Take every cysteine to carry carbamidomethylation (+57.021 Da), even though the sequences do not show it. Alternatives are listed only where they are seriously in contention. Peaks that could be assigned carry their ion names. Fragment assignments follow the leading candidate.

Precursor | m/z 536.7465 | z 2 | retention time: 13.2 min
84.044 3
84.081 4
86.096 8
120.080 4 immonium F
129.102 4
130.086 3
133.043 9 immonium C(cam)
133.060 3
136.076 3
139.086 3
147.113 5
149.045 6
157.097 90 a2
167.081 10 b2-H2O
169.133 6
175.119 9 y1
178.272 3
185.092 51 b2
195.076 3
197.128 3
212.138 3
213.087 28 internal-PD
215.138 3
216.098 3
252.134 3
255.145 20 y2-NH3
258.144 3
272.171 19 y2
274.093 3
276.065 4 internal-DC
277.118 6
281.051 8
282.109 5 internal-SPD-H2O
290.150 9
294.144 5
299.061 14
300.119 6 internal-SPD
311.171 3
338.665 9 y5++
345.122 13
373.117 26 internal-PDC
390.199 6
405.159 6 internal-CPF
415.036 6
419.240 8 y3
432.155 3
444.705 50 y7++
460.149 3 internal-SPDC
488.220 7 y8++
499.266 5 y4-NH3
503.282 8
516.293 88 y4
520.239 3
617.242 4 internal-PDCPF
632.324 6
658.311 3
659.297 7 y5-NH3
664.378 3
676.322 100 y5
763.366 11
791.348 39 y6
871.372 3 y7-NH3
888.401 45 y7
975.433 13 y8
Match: PSPDCPFPR
Confidence in the match: confident, 99%
Mods: only the fixed ones
Elemental formula: C47H69N13O14S
Bond coverage: 8 of 8
Source protein: CCN family member 2 (CCN2, P29279)
Residues: 144-152
Stretches of unproven order: none

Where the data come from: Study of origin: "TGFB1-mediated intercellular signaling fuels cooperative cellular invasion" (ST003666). The sample was prepared from Homo sapiens. Experimental condition: material: conditioned medium; strain: follower subpopulation. Protease: trypsin. The instrument in this experiment was Thermo Orbitrap Fusion Lumos Tribrid; ions were fragmented by HCD.